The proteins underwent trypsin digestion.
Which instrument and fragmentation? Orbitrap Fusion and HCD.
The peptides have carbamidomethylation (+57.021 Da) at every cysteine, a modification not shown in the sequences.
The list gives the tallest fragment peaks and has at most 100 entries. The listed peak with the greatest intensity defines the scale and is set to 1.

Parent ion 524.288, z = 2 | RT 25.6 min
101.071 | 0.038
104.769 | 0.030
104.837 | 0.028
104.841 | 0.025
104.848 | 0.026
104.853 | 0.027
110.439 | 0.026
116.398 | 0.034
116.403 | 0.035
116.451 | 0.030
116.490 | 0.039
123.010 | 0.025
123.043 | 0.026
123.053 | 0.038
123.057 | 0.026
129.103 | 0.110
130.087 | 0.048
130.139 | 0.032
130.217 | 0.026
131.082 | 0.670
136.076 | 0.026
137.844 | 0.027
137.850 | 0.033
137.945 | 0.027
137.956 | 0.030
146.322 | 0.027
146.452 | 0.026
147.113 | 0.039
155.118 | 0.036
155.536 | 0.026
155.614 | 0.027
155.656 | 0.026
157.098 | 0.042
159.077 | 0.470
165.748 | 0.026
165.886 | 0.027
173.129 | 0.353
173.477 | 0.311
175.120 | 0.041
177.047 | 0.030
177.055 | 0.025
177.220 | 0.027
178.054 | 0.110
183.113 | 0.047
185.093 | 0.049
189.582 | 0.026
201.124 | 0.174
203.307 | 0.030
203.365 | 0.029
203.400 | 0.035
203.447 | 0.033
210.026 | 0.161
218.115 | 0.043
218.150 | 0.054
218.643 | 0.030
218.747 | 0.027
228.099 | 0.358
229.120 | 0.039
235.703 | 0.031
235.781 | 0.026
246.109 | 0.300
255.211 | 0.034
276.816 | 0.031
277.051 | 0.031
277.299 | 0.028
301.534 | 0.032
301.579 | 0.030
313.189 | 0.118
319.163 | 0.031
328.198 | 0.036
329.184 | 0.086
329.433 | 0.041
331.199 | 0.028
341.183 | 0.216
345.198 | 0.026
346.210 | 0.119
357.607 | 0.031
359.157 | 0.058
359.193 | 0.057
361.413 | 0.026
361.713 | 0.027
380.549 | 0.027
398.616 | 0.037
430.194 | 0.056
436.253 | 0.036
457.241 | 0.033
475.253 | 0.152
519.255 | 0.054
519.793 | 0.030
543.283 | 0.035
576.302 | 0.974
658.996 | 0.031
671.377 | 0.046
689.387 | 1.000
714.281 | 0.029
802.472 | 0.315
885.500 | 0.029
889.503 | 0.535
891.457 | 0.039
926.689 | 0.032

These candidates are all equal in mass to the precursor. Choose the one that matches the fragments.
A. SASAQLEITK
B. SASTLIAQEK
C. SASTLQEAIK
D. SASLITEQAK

D: SASLITEQAK.

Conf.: confident, 99%
Fragment assignments:
147.113: y1
218.150: y2
346.210: y3
475.253: y4
576.302: y5
689.387: y6
345.198: y6²⁺
802.472: y7
889.503: y8
159.077: b2
246.109: b3
359.193: b4
129.103: y1-H2O
130.087: y1-NH3
201.124: y2-NH3
328.198: y3-H2O
329.184: y3-NH3
457.241: y4-H2O
671.377: y6-H2O
436.253: y8-H2O²⁺
228.099: b3-H2O
341.183: b4-H2O
131.082: a2
218.115: a3
331.199: a4
359.157: TEQ internal
430.194: TEQA internal
101.071: Q immonium